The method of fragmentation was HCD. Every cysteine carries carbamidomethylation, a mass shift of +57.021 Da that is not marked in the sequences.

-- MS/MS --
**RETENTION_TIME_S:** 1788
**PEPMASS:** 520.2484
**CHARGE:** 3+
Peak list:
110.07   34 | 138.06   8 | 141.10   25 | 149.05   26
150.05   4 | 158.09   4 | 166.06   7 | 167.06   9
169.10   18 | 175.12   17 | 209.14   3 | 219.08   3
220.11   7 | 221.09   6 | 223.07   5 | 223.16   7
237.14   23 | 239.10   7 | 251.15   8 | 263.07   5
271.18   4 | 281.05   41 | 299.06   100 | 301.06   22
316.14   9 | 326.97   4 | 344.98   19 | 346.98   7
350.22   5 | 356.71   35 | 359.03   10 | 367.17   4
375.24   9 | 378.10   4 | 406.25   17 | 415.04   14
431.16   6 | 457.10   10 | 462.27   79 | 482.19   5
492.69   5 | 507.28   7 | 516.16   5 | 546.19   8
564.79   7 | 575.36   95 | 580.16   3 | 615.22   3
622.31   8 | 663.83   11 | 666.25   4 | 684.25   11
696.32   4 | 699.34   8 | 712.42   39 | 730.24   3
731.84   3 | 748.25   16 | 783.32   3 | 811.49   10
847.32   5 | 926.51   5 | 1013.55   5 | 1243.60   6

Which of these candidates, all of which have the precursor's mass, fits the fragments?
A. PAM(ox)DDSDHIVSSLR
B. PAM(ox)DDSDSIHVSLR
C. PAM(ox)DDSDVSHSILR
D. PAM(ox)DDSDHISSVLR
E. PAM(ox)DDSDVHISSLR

The answer is E.

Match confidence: 99%
Ion assignments: 175.12 (y1); 375.24 (y3); 462.27 (y4); 575.36 (y5); 712.42 (y6); 356.71 (y6(2+)); 811.49 (y7); 406.25 (y7(2+)); 926.51 (y8); 1013.55 (y9); 507.28 (y9(2+)); 564.79 (y10(2+)); 1243.60 (y11); 622.31 (y11(2+)); 169.10 (b2); 316.14 (b3); 431.16 (b4); 546.19 (b5); 748.25 (b7); 847.32 (b8); 492.69 (b9(2+)); 158.09 (y1-17); 271.18 (y2-17); 367.17 (b4-64); 482.19 (b5-64); 684.25 (b7-64); 730.24 (b7-18); 783.32 (b8-64); 141.10 (a2); 209.14 (internal VH-28); 219.08 (internal AM(ox)); 223.16 (internal HI-28); 237.14 (internal VH); 251.15 (internal HI); 263.07 (internal M(ox)D); 350.22 (internal VHI); 378.10 (internal M(ox)DD); 110.07 (immonium H)